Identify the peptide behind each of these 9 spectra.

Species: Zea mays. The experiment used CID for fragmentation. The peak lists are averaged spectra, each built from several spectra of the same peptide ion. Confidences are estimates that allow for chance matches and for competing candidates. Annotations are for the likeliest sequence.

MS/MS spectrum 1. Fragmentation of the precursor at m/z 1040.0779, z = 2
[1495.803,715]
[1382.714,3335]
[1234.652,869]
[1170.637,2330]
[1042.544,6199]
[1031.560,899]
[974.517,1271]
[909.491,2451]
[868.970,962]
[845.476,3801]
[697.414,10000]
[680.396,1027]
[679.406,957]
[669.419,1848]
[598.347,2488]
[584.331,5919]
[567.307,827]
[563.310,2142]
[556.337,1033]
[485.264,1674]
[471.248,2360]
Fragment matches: 563.31 is y(5), 845.48 is y(8) +PGK, 974.52 is y(9) +E, 1170.64 is y(11) +PV, 1382.71 is y(13) +PD, 1495.80 is y(14) +L, 868.97 is y(16)(2+) +QI, 471.25 is b(5), 584.33 is b(6) +I, 697.41 is b(7) +L, 909.49 is b(9) +PD, 1234.65 is b(12) +PVE, 567.31 is b(6)-17, 679.41 is b(7)-18, 556.34 is a(6), 669.42 is a(7)
Best hit: VSGVQILPDPVEPGKPATFK
Confidence in the match: 0.90
Not ruled out: none found
Modified residues: none

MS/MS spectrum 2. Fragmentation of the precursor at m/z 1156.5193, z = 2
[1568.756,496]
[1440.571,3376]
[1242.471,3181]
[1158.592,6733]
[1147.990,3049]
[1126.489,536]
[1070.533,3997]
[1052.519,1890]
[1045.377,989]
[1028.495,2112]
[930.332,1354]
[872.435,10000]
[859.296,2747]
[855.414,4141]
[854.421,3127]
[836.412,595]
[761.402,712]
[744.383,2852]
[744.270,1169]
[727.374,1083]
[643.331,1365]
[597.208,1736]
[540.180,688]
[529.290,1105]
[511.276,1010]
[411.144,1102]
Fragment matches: 411.14 is y(3) +DNY, 540.18 is y(4) +E, 597.21 is y(5) +G, 744.27 is y(6) +F, 859.30 is y(7) +D, 930.33 is y(8) +A, 1242.47 is y(11) +PTN, 1440.57 is y(13) +PT, 529.29 is b(5), 643.33 is b(6) +N, 744.38 is b(7) +T, 872.44 is b(8) +Q, 1070.53 is b(10) +PT, 511.28 is b(5)-18, 854.42 is b(8)-18, 855.41 is b(8)-17, 1052.52 is b(10)-18, 1147.99 is precursor-17(2+)
Best hit: VTSLQNTQPTPTNADFGEDNY
Confidence in the match: 0.99
Not ruled out: none found
Modified residues: none

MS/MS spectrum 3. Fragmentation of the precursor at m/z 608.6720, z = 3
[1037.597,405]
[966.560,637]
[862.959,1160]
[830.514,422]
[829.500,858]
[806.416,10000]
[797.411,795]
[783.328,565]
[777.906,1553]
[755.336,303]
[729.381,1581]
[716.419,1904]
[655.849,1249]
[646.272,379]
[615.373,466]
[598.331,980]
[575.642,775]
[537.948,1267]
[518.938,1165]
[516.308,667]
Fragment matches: 516.31 is y(4), 615.37 is y(5) +V, 716.42 is y(6) +T, 829.50 is y(7) +I, 966.56 is y(8) +H, 1037.60 is y(9) +A, 598.33 is y(11)(2+) +GT, 655.85 is y(12)(2+) +D, 729.38 is y(13)(2+) +F, 777.91 is y(14)(2+) +P, 518.94 is y(14)(3+), 806.42 is y(15)(2+) +G, 537.95 is y(15)(3+), 862.96 is y(16)(2+) +I, 575.64 is y(16)(3+), 797.41 is y(15)-18(2+), 830.51 is y(7) 13C
Best hit: VIGPFDGTAHITVLLDR
Confidence in the match: 0.99
Not ruled out: none found
Modified residues: none

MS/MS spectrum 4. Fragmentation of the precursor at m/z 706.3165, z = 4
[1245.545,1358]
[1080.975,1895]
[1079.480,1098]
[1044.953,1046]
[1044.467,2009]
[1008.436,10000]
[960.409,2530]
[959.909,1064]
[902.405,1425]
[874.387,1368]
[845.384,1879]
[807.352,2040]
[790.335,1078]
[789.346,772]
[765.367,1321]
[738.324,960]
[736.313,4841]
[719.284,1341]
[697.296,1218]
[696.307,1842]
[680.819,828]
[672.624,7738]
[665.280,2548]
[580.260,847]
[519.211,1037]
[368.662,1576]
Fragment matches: 874.39 is y(7), 1245.55 is y(10) +SHF, 902.41 is y(15)(2+), 959.91 is y(16)(2+) +D, 1008.44 is y(17)(2+) +P, 672.62 is y(17)(3+), 696.31 is y(18)(3+) +A, 1079.48 is y(19)(2+) +A, 665.28 is b(6), 736.31 is b(7) +A, 807.35 is b(8) +A, 519.21 is b(5)-18, 719.28 is b(7)-17, 789.35 is b(8)-18, 790.34 is b(8)-17
Best hit: YQSSAQAAPDDC(+57.02)GLLSHFC(+57.02)MTVAHR
Confidence in the match: 0.90
Not ruled out: none found
Modified residues: carbamidomethylation on C12 and carbamidomethylation on C19

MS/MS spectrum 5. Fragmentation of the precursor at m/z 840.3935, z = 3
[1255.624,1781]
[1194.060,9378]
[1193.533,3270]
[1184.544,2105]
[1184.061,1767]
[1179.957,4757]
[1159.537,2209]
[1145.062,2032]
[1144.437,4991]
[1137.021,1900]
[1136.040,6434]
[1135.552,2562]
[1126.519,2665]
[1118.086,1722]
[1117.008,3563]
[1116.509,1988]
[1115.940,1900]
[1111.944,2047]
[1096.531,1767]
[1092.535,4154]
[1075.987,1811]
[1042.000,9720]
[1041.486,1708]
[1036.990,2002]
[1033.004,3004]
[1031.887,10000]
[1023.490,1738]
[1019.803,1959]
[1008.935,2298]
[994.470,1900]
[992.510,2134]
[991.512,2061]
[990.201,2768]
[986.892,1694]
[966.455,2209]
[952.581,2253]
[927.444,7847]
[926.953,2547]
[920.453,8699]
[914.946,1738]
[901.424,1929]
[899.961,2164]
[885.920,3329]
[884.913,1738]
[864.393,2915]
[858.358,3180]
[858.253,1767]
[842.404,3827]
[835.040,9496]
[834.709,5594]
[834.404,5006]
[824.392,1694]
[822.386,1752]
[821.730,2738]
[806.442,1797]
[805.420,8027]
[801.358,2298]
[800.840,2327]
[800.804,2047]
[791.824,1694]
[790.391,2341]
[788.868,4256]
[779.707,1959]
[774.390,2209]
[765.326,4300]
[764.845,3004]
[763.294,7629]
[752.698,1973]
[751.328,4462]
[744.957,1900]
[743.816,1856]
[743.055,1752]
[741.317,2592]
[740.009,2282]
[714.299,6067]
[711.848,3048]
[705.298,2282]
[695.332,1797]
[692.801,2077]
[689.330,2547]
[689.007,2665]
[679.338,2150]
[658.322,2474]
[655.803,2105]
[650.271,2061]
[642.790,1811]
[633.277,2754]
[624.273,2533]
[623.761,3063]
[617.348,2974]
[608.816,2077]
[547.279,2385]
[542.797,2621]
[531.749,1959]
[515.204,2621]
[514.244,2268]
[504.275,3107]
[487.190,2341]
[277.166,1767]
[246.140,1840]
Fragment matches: 504.28 is y(4), 617.35 is y(5) +I, 805.42 is y(7) +TS, 920.45 is y(8) +D, 991.51 is y(9) +A, 1092.54 is y(10) +T, 1255.62 is y(11) +Y, 884.91 is y(15)(2+), 1116.51 is y(18)(2+) +C(+57.02)FR, 751.33 is b(5), 714.30 is b(10)(2+), 764.85 is b(11)(2+) +T, 623.76 is b(9)-18(2+), 624.27 is b(9)-17(2+), 705.30 is b(10)-18(2+), 791.82 is b(12)-17(2+), 834.40 is precursor-18(3+), 834.71 is precursor-17(3+), 835.04 is precursor-17(3+) 13C, 992.51 is y(9) 13C, 1117.01 is y(18)(2+) 13C
Best hit: WTC(+57.02)FRPWETYTADTSIDLTR
Confidence in the match: 0.90
Not ruled out: none found
Modified residues: carbamidomethylation on C3

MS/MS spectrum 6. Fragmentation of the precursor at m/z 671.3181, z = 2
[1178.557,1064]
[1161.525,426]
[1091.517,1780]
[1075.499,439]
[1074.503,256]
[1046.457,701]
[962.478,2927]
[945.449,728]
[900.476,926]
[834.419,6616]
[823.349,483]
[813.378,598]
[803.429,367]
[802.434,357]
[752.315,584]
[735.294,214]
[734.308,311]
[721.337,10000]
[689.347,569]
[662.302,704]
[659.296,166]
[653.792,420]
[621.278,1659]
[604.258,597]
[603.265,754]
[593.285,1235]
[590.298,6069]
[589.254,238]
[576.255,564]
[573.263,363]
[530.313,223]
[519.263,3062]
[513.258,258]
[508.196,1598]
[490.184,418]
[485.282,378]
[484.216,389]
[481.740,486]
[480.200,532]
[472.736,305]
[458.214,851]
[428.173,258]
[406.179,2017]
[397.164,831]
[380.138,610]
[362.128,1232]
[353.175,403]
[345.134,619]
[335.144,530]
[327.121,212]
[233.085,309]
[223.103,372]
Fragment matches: 335.14 is y(2) +C(+57.02)R, 406.18 is y(3) +A, 519.26 is y(4) +L, 590.30 is y(5) +A, 721.34 is y(6) +M, 834.42 is y(7) +L, 962.48 is y(8) +Q, 481.74 is y(8)(2+), 1091.52 is y(9) +E, 1178.56 is y(10) +S, 380.14 is b(3) +YSE, 508.20 is b(4) +Q, 621.28 is b(5) +L, 752.32 is b(6) +M, 823.35 is b(7) +A, 945.45 is y(8)-17, 1161.53 is y(10)-17, 233.09 is b(2)-18, 362.13 is b(3)-18, 490.18 is b(4)-18, 603.27 is b(5)-18, 604.26 is b(5)-17, 734.31 is b(6)-18, 735.29 is b(6)-17, 223.10 is a(2), 480.20 is a(4), 593.29 is a(5), 662.30 is precursor-18(2+), 327.12 is internal-SEQ-18, 345.13 is internal-SEQ, 458.21 is internal-SEQL
Best hit: YSEQLMALAC(+57.02)R
Confidence in the match: 0.99
Not ruled out: none found
Modified residues: carbamidomethylation on C10

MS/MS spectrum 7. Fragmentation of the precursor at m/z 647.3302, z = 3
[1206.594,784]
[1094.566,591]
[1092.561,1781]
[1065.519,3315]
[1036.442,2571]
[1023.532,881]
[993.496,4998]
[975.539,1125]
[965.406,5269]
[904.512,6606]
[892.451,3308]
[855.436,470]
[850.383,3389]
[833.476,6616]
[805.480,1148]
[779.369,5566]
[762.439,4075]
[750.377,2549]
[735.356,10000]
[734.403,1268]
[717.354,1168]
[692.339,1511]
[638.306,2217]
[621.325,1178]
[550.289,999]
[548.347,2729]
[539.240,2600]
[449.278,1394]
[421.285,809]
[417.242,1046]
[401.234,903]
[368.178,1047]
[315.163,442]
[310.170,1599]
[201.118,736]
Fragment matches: 310.17 is y(2) +YK, 539.24 is y(4) +ND, 638.31 is y(5) +V, 735.36 is y(6) +P, 368.18 is y(6)(2+), 850.38 is y(7) +D, 965.41 is y(8) +D, 1036.44 is y(9) +A, 449.28 is b(4), 548.35 is b(5) +V, 762.44 is b(7) +VD, 833.48 is b(8) +A, 417.24 is b(8)(2+), 904.51 is b(9) +A, 975.54 is b(10) +A, 421.29 is a(4), 805.48 is a(8)
Best hit: VIVHVVDAAADDPVNDYK
Confidence in the match: 0.99
Not ruled out: none found
Modified residues: none

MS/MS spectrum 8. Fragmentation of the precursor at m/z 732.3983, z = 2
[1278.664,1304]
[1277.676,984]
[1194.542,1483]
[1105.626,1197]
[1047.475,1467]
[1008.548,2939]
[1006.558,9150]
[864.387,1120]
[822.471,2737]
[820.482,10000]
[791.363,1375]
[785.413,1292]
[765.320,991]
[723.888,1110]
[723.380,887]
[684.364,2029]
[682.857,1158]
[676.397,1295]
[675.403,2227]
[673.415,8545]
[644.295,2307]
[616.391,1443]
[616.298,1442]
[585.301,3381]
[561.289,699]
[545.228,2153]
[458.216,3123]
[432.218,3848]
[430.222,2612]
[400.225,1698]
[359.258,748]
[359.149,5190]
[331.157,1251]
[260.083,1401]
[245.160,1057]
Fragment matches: 359.26 is y(3) +VLK, 616.39 is y(6) +SGI, 673.42 is y(7) +G, 820.48 is y(8) +F, 1006.56 is y(9) +W, 1105.63 is y(10) +V, 1277.68 is y(12) +GD, 682.86 is y(13)(2+) +S, 359.15 is b(4), 458.22 is b(5) +V, 644.30 is b(6) +W, 791.36 is b(7) +F, 331.16 is a(4), 430.22 is a(5), 616.30 is a(6), 723.38 is precursor-18(2+), 260.08 is internal-SGD, 723.89 is precursor-18(2+) 13C, 1278.66 is y(12) 13C
Best hit: VSGDVWFGSGIVLK
Confidence in the match: 0.99
Not ruled out: none found
Modified residues: none

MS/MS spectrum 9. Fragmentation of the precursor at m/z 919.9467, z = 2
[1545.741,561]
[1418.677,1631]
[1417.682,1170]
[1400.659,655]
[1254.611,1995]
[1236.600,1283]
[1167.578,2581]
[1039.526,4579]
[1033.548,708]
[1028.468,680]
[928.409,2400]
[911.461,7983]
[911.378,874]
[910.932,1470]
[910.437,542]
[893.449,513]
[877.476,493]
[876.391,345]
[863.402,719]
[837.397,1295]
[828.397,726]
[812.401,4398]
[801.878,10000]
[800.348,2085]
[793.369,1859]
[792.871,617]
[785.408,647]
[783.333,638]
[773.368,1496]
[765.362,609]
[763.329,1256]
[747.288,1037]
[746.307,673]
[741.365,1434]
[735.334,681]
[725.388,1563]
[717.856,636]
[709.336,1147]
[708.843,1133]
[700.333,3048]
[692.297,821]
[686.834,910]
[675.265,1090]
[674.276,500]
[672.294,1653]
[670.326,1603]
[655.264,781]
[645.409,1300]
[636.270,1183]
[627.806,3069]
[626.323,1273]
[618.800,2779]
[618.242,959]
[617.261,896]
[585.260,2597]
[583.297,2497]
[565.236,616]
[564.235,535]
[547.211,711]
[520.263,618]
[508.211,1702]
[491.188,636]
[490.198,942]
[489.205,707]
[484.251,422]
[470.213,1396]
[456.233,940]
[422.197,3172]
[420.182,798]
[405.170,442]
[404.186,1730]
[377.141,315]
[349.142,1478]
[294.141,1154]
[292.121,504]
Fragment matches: 294.14 is y(3) +GAF, 422.20 is y(4) +Q, 585.26 is y(5) +Y, 672.29 is y(6) +S, 800.35 is y(7) +Q, 928.41 is y(8) +Q, 470.21 is b(3) +WPW, 583.30 is b(4) +L, 670.33 is b(5) +S, 741.37 is b(6) +A, 812.40 is b(7) +A, 911.46 is b(8) +V, 1039.53 is b(9) +Q, 1167.58 is b(10) +Q, 1254.61 is b(11) +S, 1417.68 is b(12) +Y, 1545.74 is b(13) +Q, 404.19 is y(4)-18, 405.17 is y(4)-17, 655.26 is y(6)-17, 911.38 is y(8)-17, 893.45 is b(8)-18, 1236.60 is b(11)-18, 1400.66 is b(12)-17, 910.93 is precursor-18(2+), 292.12 is internal-YQ, 349.14 is internal-YQG, 420.18 is internal-YQGA, 484.25 is internal-PWLS, 626.32 is internal-PWLSAA, 1418.68 is b(12) 13C
Best hit: WPWLSAAVQQSYQGAF
Confidence in the match: 0.98
Not ruled out: none found
Modified residues: none